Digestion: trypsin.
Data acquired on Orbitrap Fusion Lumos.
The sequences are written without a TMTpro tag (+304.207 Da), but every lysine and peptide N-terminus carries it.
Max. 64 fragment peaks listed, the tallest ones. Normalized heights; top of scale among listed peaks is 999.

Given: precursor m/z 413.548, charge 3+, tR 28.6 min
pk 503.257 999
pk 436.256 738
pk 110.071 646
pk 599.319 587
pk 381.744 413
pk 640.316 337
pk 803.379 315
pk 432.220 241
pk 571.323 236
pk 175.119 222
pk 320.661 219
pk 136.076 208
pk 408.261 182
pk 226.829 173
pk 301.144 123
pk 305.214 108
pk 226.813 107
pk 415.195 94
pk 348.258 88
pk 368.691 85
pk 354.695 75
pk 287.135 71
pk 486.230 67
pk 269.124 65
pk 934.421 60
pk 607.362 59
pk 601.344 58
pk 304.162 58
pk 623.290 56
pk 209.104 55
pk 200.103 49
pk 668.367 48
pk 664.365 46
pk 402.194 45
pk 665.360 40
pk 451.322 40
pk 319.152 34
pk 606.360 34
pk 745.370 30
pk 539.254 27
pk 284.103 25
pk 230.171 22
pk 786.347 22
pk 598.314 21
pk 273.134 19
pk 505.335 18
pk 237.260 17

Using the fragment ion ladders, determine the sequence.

Since the precursor at m/z 413.548 has charge 3+, its neutral mass is 1237.622 Da.

y series, read from the C-terminus, beginning at water plus a proton (19.018):
y1 175.119: +156.101 = R
y2 304.162: +129.043 = E
y3 432.220: +128.058 = Q
y4 503.257: +71.037 = A
y5 640.316: +137.059 = H
y6 803.379: +163.063 = Y
The last y ion falls 435.25 short of MH+, which corresponds to M with the terminal +304.21

The b ions, taken from the N-terminus, build up from a proton (1.007):
b1 436.256: +435.249 = M with the terminal +304.21
b2 599.319: +163.063 = Y

MYHAQER, calculated mass 1237.620 Da, is the peptide that was matched.

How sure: 0.99
Ions assigned:
- 175.119: y1+
- 304.162: y2+
- 432.220: y3+
- 503.257: y4+
- 640.316: y5+
- 320.661: y5++
- 803.379: y6+
- 402.194: y6++
- 436.256: b1+
- 599.319: b2+
- 368.691: b3++
- 287.135: y2-NH3+
- 415.195: y3-NH3+
- 486.230: y4-NH3+
- 623.290: y5-NH3+
- 786.347: y6-NH3+
- 408.261: a1+
- 571.323: a2+
- 200.103: internal AQ
- 209.104: internal HA
- 110.071: imm. H
- 136.076: imm. Y
- 305.214: cleaved tag